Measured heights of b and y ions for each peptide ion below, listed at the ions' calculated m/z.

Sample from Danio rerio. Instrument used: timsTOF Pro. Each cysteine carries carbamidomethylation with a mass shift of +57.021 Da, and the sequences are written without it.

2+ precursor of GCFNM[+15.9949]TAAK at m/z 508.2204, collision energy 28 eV
218.0594 ... 41 <b(2)>, 218.1499 ... 57 <y(2)>, 289.1870 ... 62 <y(3)>, 365.1278 ... 37 <b(3)>, 390.2347 ... 100 <y(4)>,
537.2701 ... 19 <y(5)>, 626.2061 ... 41 <b(5)>, 651.3130 ... 70 <y(6)>, 798.2909 ... 10 <b(7)>, 798.3815 ... 18 <y(7)>

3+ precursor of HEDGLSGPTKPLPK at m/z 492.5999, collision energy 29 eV
244.1656 ... 61 <y(2)>, 267.1088 ... 15 <b(2)>, 276.6243 ... 25 <b(5)(2+)>, 320.1403 ... 4 <b(6)(2+)>, 357.2496 ... 17 <y(3)>,
382.1357 ... 41 <b(3)>, 390.7525 ... 20 <y(7)(2+)>, 419.2633 ... 27 <y(8)(2+)>, 439.1572 ... 100 <b(4)>, 454.3024 ... 47 <y(4)>,
462.7793 ... 16 <y(9)(2+)>, 511.7487 ... 16 <b(10)(2+)>, 552.2413 ... 33 <b(5)>, 560.2751 ... 26 <b(11)(2+)>, 582.3973 ... 16 <y(5)>,
605.3455 ... 10 <y(12)(2+)>, 616.8171 ... 22 <b(12)(2+)>, 639.2733 ... 21 <b(6)>, 665.3435 ... 21 <b(13)(2+)>, 683.4451 ... 15 <y(6)>,
696.2947 ... 17 <b(7)>, 780.4978 ... 10 <y(7)>, 793.3475 ... 17 <b(8)>, 837.5193 ... 16 <y(8)>, 894.3952 ... 5 <b(9)>,
924.5513 ... 15 <y(9)>

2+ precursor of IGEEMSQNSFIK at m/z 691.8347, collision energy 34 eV
260.1969 ... 37 <y(2)>, 300.1554 ... 55 <b(3)>, 407.2653 ... 41 <y(3)>, 429.1980 ... 58 <b(4)>, 494.2973 ... 27 <y(4)>,
560.2385 ... 18 <b(5)>, 608.3402 ... 100 <y(5)>, 647.2705 ... 8 <b(6)>, 736.3988 ... 32 <y(6)>, 775.3291 ... 28 <b(7)>,
823.4308 ... 33 <y(7)>, 954.4713 ... 33 <y(8)>, 976.4041 ... 18 <b(9)>, 1083.5139 ... 18 <y(9)>, 1269.5780 ... 18 <y(11)>

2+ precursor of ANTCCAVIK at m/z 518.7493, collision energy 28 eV
260.1969 ... 84 <y(2)>, 287.1350 ... 22 <b(3)>, 359.2653 ... 30 <y(3)>, 430.3024 ... 33 <y(4)>, 447.1656 ... 2 <b(4)>,
590.3331 ... 100 <y(5)>, 607.1963 ... 4 <b(5)>, 678.2334 ... 8 <b(6)>, 750.3637 ... 10 <y(6)>, 777.3018 ... 20 <b(7)>,
851.4114 ... 23 <y(7)>, 890.3859 ... 2 <b(8)>, 965.4543 ... 2 <y(8)>

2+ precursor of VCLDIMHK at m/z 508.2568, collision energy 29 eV
260.1064 ... 48 <b(2)>, 284.1717 ... 72 <y(2)>, 373.1904 ... 35 <b(3)>, 415.2122 ... 100 <y(3)>, 488.2173 ... 50 <b(4)>,
528.2963 ... 39 <y(4)>, 601.3014 ... 13 <b(5)>, 643.3232 ... 79 <y(5)>, 732.3419 ... 36 <b(6)>, 756.4073 ... 94 <y(6)>,
869.4008 ... 47 <b(7)>, 916.4379 ... 48 <y(7)>

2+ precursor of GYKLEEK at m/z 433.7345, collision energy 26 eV
276.1554 ... 100 <y(2)>, 349.1870 ... 18 <b(3)>, 405.1980 ... 28 <y(3)>, 462.2711 ... 25 <b(4)>, 518.2820 ... 65 <y(4)>,
591.3137 ... 27 <b(5)>, 646.3770 ... 69 <y(5)>, 720.3563 ... 22 <b(6)>, 809.4404 ... 6 <y(6)>

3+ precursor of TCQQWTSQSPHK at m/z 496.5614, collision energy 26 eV
262.0856 ... 40 <b(2)>, 284.1717 ... 80 <y(2)>, 381.2245 ... 100 <y(3)>, 390.1442 ... 51 <b(3)>, 392.7010 ... 54 <y(7)(2+)>,
468.2565 ... 67 <y(4)>, 518.2028 ... 23 <b(4)>, 596.3151 ... 26 <y(5)>, 613.7993 ... 28 <y(10)(2+)>, 683.3471 ... 33 <y(6)>,
693.8146 ... 13 <y(11)(2+)>, 704.2820 ... 27 <b(5)>, 784.3948 ... 61 <y(7)>, 970.4741 ... 11 <y(8)>

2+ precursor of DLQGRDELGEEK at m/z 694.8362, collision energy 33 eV
276.1554 ... 51 <y(2)>, 357.1768 ... 77 <b(3)>, 405.1980 ... 52 <y(3)>, 462.2195 ... 100 <y(4)>, 570.2994 ... 64 <b(5)>,
575.3035 ... 94 <y(5)>, 685.3264 ... 27 <b(6)>, 704.3461 ... 11 <y(6)>, 814.3690 ... 15 <b(7)>, 819.3730 ... 11 <y(7)>,
927.4531 ... 86 <b(8)>, 975.4742 ... 12 <y(8)>, 984.4745 ... 46 <b(9)>, 1032.4956 ... 11 <y(9)>, 1113.5171 ... 14 <b(10)>,
1160.5542 ... 14 <y(10)>

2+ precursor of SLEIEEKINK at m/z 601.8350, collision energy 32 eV
201.1234 ... 25 <b(2)>, 261.1557 ... 13 <y(2)>, 330.1660 ... 98 <b(3)>, 374.2398 ... 70 <y(3)>, 443.2500 ... 63 <b(4)>,
502.3347 ... 72 <y(4)>, 572.2926 ... 16 <b(5)>, 631.3774 ... 34 <y(5)>, 701.3352 ... 27 <b(6)>, 760.4199 ... 98 <y(6)>,
829.4302 ... 100 <b(7)>, 873.5040 ... 88 <y(7)>, 942.5142 ... 77 <b(8)>, 1002.5466 ... 57 <y(8)>